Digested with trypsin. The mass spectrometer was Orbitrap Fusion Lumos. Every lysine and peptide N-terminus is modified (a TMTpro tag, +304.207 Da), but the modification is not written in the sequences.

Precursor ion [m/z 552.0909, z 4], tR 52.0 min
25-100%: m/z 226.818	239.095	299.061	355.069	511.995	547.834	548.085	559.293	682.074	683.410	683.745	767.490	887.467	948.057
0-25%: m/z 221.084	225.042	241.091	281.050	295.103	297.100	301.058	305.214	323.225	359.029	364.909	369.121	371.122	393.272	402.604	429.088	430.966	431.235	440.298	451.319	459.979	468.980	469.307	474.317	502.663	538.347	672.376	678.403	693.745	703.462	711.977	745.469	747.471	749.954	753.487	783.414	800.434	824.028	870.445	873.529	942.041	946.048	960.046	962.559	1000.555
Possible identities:
* RKAQLLSQIQQQR (prob. 99%)
Elemental formula: C83[13C]14H171N27[15N]4O26
Monoisotopic mass: 2204.3363 Da
Backbone bonds with an ion: 7 of 12
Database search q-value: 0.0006
Precursor neutral mass: 2204.334 Da
Residues whose order the peaks leave open: R1-Q4, Q11-R13
Labelled peaks: {"y3+": 431.235, "y4+": 559.293, "y5+": 672.376, "y6+": 800.434, "y7+": 887.467, "y8+": 1000.555, "b4+++": 364.909, "b5+++": 402.604, "b6+++": 440.298, "b7++": 703.462, "b7+++": 469.307, "b8++": 767.490, "b8+++": 511.995, "b9++": 824.028, "y6-NH3+": 783.414, "y7-NH3+": 870.445, "b3-NH3++": 474.317, "b4-NH3++": 538.347, "parent-NH3++++": 547.834, "tag ion": 305.214, "parent-NH3++++ iso1": 548.085}